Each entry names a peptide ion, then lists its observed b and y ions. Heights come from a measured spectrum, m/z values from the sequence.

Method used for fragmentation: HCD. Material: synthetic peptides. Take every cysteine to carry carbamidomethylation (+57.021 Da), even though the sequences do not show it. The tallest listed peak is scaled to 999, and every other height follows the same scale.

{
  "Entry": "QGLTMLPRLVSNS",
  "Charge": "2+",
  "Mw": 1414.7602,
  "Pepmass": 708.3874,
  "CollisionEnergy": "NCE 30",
  "masses": [1287.709, 1230.688, 1196.682, 1117.603, 1109.650, 1016.556, 1010.582, 897.497, 885.515, 772.431, 675.378, 655.866, 644.344, 531.260, 505.794, 406.193, 400.219, 386.719, 307.125, 299.171, 220.093, 186.087, 106.050],
  "heights": [69, 96, 22, 513, 55, 363, 20, 16, 385, 999, 35, 27, 22, 39, 10, 8, 41, 5, 53, 307, 49, 213, 6],
  "assignment": ["y12", "y11", "b11", "y10", "b10", "y9", "b9", "b8", "y8", "y7", "y6", "b12 2+", "b6", "b5", "b9 2+", "y4", "b4", "y7 2+", "y3", "b3", "y2", "b2", "y1"]
}

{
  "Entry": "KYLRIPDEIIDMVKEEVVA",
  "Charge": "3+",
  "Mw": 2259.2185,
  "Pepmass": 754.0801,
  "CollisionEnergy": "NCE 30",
  "masses": [1356.752, 1241.725, 1132.592, 1128.641, 1086.093, 1066.569, 1036.558, 1019.508, 1015.557, 987.024, 985.037, 922.503, 904.481, 886.515, 857.982, 793.934, 773.440, 744.400, 687.863, 678.880, 674.435, 674.372, 621.366, 564.824, 561.351, 508.282, 443.761, 292.166, 288.192, 189.123],
  "heights": [42, 40, 63, 270, 118, 97, 999, 190, 246, 539, 41, 109, 68, 81, 71, 440, 63, 364, 67, 561, 41, 68, 293, 807, 52, 475, 158, 24, 21, 548],
  "assignment": ["b11", "b10", "y10", "b9", "b18 2+", "y18 2+", "b17 2+", "y9", "b8", "b16 2+", "y17 2+", "b15 2+", "y8", "b7", "b14 2+", "b13 2+", "y7", "b12 2+", "y12 2+", "b11 2+", "b5", "y6", "b10 2+", "b9 2+", "b4", "b8 2+", "b7 2+", "b2", "y3", "y2"]
}

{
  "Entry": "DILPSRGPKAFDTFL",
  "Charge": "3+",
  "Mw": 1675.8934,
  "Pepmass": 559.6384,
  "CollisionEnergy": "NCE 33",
  "masses": [1182.663, 1035.595, 995.520, 964.557, 938.498, 836.462, 773.407, 739.410, 724.898, 699.872, 682.388, 668.356, 649.349, 591.835, 576.314, 526.287, 518.301, 482.782, 469.753, 439.255, 380.218, 342.202, 279.170, 229.118, 132.102],
  "heights": [5, 7, 4, 7, 8, 4, 7, 11, 64, 22, 19, 100, 63, 16, 3, 12, 15, 4, 24, 6, 8, 123, 172, 999, 765],
  "assignment": ["b11", "b10", "y9", "b9", "y8", "b8", "b14 2+", "b7", "y13 2+", "b13 2+", "b6", "y12 2+", "b12 2+", "b11 2+", "y10 2+", "b5", "b10 2+", "b9 2+", "y8 2+", "b4", "y3", "b3", "y2", "b2", "y1"]
}

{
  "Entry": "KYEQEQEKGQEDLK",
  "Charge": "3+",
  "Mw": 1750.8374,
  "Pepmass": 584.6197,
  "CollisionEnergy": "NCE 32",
  "masses": [1331.644, 1203.585, 1120.527, 1074.543, 1063.505, 946.484, 935.411, 817.441, 812.378, 806.368, 803.373, 746.831, 730.847, 689.346, 678.309, 666.326, 632.325, 624.796, 602.296, 560.767, 549.267, 537.775, 504.266, 421.208, 409.224, 375.224, 339.658, 292.166, 275.137, 260.197, 147.113],
  "heights": [27, 64, 25, 32, 56, 104, 182, 176, 999, 99, 158, 696, 453, 635, 141, 179, 54, 71, 59, 39, 47, 45, 96, 70, 83, 130, 26, 91, 77, 671, 551],
  "assignment": ["y11", "y10", "b9", "y9", "b8", "y8", "b7", "y7", "y13 2+", "b6", "b13 2+", "b12 2+", "y12 2+", "y6", "b5", "y11 2+", "y5", "b10 2+", "y10 2+", "b9 2+", "b4", "y9 2+", "y4", "b3", "y7 2+", "y3", "b5 2+", "b2", "b4 2+", "y2", "y1"]
}

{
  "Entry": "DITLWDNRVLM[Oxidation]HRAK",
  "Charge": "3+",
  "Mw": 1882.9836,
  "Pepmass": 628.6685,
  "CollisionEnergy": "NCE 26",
  "masses": [884.986, 869.446, 828.444, 777.920, 771.429, 721.378, 658.345, 628.338, 570.825, 513.803, 507.754, 443.250, 330.166, 329.676, 229.118, 147.113],
  "heights": [48, 12, 594, 260, 12, 535, 15, 999, 88, 8, 8, 19, 128, 4, 138, 60],
  "assignment": ["y14 2+", "b14 2+", "y13 2+", "y12 2+", "y6", "y11 2+", "y5", "y10 2+", "y9 2+", "y8 2+", "b8 2+", "b4", "b3", "y5 2+", "b2", "y1"]
}

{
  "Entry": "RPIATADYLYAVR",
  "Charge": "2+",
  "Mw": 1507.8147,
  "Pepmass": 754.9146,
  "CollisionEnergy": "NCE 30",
  "masses": [1352.721, 1334.710, 1255.668, 1235.642, 1164.605, 1142.584, 1071.547, 1001.541, 970.499, 899.462, 888.457, 784.435, 725.394, 676.864, 618.325, 610.367, 582.806, 508.288, 501.274, 444.732, 345.224, 254.161, 175.119],
  "heights": [375, 153, 24, 108, 73, 56, 37, 206, 27, 22, 69, 664, 999, 46, 55, 15, 66, 15, 73, 26, 17, 16, 383],
  "assignment": ["y12", "b12", "y11", "b11", "b10", "y10", "y9", "b9", "y8", "y7", "b8", "y6", "b7", "y12 2+", "b11 2+", "b6", "b10 2+", "y4", "b9 2+", "b8 2+", "y3", "b2", "y1"]
}